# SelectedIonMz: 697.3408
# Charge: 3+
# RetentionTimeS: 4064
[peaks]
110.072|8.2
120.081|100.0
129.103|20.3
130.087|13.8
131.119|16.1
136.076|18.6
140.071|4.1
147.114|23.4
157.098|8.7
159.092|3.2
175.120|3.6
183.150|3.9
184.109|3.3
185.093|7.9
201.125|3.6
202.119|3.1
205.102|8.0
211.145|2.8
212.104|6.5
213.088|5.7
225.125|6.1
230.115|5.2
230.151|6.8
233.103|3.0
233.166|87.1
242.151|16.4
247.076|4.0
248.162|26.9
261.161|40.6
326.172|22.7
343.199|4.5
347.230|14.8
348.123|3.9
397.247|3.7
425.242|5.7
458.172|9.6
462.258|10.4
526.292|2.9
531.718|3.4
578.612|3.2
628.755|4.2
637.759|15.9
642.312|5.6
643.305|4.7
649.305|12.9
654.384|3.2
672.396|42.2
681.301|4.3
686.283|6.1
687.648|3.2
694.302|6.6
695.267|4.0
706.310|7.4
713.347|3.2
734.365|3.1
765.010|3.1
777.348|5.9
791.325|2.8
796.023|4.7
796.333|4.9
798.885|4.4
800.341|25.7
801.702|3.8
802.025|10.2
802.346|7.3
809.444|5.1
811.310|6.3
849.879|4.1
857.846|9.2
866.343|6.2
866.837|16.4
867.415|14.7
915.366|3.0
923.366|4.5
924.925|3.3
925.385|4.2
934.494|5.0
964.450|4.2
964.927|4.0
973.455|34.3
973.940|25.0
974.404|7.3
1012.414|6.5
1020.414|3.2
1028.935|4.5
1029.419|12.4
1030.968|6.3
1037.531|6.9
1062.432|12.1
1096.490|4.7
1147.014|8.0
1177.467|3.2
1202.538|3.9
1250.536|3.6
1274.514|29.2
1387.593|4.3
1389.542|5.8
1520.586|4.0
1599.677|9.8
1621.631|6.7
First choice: GHLSVSDLLDYIAPDAEM(ox)K
Estimated confidence: highly likely
Other possibilities: none close
Calculated mass: 2089.0038 Da | Intensity explained: 12% | Neutral mass: 2089.001 Da
Assignments:
- 147.114: y1
- 129.103: y1-H2O
- 136.076: Imm-Y
- 130.087: y1-NH3
- 110.072: Imm-H
- 706.310: y6
- 1037.531: b10
- 230.151: y2-CH4SO
- 777.348: y7
- 642.312: y6-CH4SO
- 713.347: y7-CH4SO

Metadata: Enzyme: trypsin. Fragmentation was carried out by HCD.